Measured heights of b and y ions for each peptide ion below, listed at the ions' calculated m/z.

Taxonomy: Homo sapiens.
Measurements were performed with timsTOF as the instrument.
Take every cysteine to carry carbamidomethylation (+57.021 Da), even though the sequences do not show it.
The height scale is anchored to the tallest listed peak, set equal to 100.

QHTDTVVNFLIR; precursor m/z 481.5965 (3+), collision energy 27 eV
401.287 (I=53) = y3
548.355 (I=57) = y4
583.247 (I=40) = b5
662.398 (I=100) = y5
682.315 (I=56) = b6
761.467 (I=36) = y6

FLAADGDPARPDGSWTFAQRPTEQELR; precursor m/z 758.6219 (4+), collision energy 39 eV
261.160 (I=53) = b2
288.203 (I=73) = y2
332.197 (I=17) = b3
514.778 (I=40) = y8++
518.261 (I=39) = b5
545.304 (I=46) = y4
674.347 (I=36) = y5
690.309 (I=53) = b7
775.394 (I=100) = y6
872.447 (I=20) = y7
902.918 (I=29) = b17++
903.450 (I=95) = y15++
960.964 (I=50) = y16++
1009.490 (I=38) = y17++
1014.500 (I=55) = b10
1111.553 (I=35) = b11

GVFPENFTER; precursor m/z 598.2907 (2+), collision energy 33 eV
304.162 (I=42) = y2
405.209 (I=59) = y3
552.278 (I=37) = y4
644.304 (I=22) = b6
666.321 (I=79) = y5
795.363 (I=50) = y6
892.416 (I=81) = y7
892.420 (I=100) = b8
1039.484 (I=21) = y8

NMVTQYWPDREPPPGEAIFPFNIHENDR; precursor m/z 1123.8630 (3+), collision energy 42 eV
345.159 (I=42) = b3
571.273 (I=100) = y9++
737.329 (I=33) = b6
949.431 (I=39) = b16++
975.479 (I=77) = y17++
984.949 (I=48) = b17++
1141.538 (I=47) = y9
1288.607 (I=74) = y10

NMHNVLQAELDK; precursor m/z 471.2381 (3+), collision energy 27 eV
383.150 (I=41) = b3
497.193 (I=100) = b4
504.266 (I=22) = y4
575.304 (I=94) = y5
596.261 (I=56) = b5
703.362 (I=40) = y6
709.345 (I=20) = b6

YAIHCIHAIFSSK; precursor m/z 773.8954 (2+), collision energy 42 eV
321.177 (I=47) = y3
348.192 (I=41) = b3
468.245 (I=100) = y4
485.251 (I=58) = b4
581.329 (I=32) = y5
645.281 (I=35) = b5
652.366 (I=65) = y6
758.365 (I=38) = b6
789.425 (I=73) = y7
902.509 (I=47) = y8
966.461 (I=38) = b8
1062.540 (I=49) = y9
1079.546 (I=8) = b9
1199.599 (I=30) = y10
1226.614 (I=16) = b10
1312.683 (I=63) = y11